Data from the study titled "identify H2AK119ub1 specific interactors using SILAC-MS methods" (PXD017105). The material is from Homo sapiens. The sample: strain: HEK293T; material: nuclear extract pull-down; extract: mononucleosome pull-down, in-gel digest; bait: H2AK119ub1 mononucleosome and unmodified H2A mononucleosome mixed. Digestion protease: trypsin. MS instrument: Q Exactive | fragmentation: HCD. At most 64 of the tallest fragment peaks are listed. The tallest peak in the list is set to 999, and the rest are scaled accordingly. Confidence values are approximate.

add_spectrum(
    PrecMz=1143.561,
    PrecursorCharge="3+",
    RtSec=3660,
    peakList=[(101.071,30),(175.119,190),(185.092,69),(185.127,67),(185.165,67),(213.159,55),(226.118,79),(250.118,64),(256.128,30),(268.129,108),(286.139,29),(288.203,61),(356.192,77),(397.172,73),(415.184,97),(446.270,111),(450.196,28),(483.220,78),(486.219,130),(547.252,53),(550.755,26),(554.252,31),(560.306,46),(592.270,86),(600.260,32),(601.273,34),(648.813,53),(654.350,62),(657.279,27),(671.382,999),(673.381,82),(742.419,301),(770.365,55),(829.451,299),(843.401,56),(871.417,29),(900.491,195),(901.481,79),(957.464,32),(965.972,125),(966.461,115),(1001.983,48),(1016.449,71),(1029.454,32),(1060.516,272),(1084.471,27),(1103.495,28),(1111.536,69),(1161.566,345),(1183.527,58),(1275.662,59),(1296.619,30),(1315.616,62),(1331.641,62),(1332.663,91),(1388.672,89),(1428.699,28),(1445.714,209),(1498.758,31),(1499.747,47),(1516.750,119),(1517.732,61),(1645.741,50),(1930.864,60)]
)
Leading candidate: VLSSC(+57.02)PQAGEATLLAPSTEAGGGLTC(+57.02)ASAPQGTLR, probability 99%
Modifications: carbamidomethylation on C5 and carbamidomethylation on C26 | Molecular formula: C142H238N42O52S2 | Theoretical neutral mass: 3427.6712 Da | Explained intensity: 70% | Bonds covered: 15 of 34 | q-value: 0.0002 | Order not fixed by the main ion series: V1-L2, S3-C5, P6-A8, G9-A15, P16-E19, G21-L24, P30-Q31, G32-T33
Matched peaks:
| m/z | ion |
|---|---|
| 175.12 | y1 |
| 288.20 | y2 |
| 446.27 | y4 |
| 671.38 | y6 |
| 742.42 | y7 |
| 829.45 | y8 |
| 900.49 | y9 |
| 1060.52 | y10 |
| 1161.57 | y11 |
| 1445.71 | y15 |
| 1516.75 | y16 |
| 965.97 | y20^2+ |
| 213.16 | b2 |
| 547.25 | b5 |
| 843.40 | b8 |
| 1498.76 | b15 |
| 654.35 | y6-NH3 |
| 1428.70 | y15-NH3 |
| 1296.62 | b13-H2O |
| 185.17 | a2 |
| 185.09 | int(PS) |
| 185.13 | int(LA) |
| 226.12 | int(PQ) |
| 256.13 | int(APS) |
| 268.13 | int(PST-H2O) |
| 286.14 | int(PST) |
| 415.18 | int(PSTE) |
| 483.22 | int(PQAGE) |
| 486.22 | int(PSTEA) |
| 554.25 | int(PQAGEA) |
| 101.07 | immonium Q |